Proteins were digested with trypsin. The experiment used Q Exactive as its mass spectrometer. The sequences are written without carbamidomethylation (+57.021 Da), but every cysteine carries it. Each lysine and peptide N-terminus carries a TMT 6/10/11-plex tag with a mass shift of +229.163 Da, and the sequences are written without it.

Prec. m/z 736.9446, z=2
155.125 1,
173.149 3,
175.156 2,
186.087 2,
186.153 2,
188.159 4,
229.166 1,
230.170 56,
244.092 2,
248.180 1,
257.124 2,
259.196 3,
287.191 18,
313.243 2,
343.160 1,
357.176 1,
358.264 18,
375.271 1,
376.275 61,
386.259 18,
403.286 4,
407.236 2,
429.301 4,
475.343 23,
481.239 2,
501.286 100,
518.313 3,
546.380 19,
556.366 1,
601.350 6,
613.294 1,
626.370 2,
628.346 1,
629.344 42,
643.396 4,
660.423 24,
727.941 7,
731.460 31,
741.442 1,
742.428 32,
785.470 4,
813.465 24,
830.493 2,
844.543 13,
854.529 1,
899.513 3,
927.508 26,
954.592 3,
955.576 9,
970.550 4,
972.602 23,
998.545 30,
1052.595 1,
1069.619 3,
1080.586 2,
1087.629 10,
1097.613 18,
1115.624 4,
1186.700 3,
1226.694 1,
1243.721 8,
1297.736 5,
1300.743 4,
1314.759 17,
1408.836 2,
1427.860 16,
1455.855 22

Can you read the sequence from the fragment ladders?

For precursor m/z 736.9446 and charge 2+: neutral mass 1471.875 Da.

Here is the y series, read from the C-terminus and starting from water plus a proton (19.018):
y1 376.275: +357.257 = K(+229.16)
y2 475.343: +99.068 = V
y3 546.380: +71.037 = A
y4 660.423: +114.043 = N
y5 731.460: +71.037 = A
y6 844.543: +113.083 = L/I
y7 972.602: +128.059 = Q
y8 1087.629: +115.027 = D
y9 1186.700: +99.071 = V
Step from the last y ion to MH+: 286.18 = G with the terminal +229.16

The b series goes from the N-terminus, and its starting value is a proton (1.007):
b1 287.191: +286.184 = G with the terminal +229.16
b2 386.259: +99.068 = V
b3 501.286: +115.027 = D
b4 629.344: +128.058 = Q
b5 742.428: +113.084 = L/I
b6 813.465: +71.037 = A
b7 927.508: +114.043 = N
b8 998.545: +71.037 = A
b9 1097.613: +99.068 = V
MH+ - H2O - last b ion: 357.26 = K(+229.16)

matched_peptide = GVDQLANAVK; calculated_mass = 1471.876 Da. The ladders do not distinguish L from I.

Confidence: 99%
Annotation:
- 186.087: int(AN)
- 230.170: tag ion
- 244.092: int(DQ)
- 257.124: int(ANA)
- 259.196: a1
- 287.191: b1
- 343.160: int(VDQ)
- 357.176: int(DQL)
- 358.264: a2
- 376.275: y1
- 386.259: b2
- 475.343: y2
- 501.286: b3
- 546.380: y3
- 601.350: a4
- 629.344: b4
- 643.396: y4-NH3
- 660.423: y4
- 727.941: p-H2O(2+)
- 731.460: y5
- 742.428: b5
- 785.470: a6
- 813.465: b6
- 844.543: y6
- 899.513: a7
- 927.508: b7
- 955.576: y7-NH3
- 970.550: a8
- 972.602: y7
- 998.545: b8
- 1069.619: y8-H2O
- 1080.586: b9-NH3
- 1087.629: y8
- 1097.613: b9
- 1186.700: y9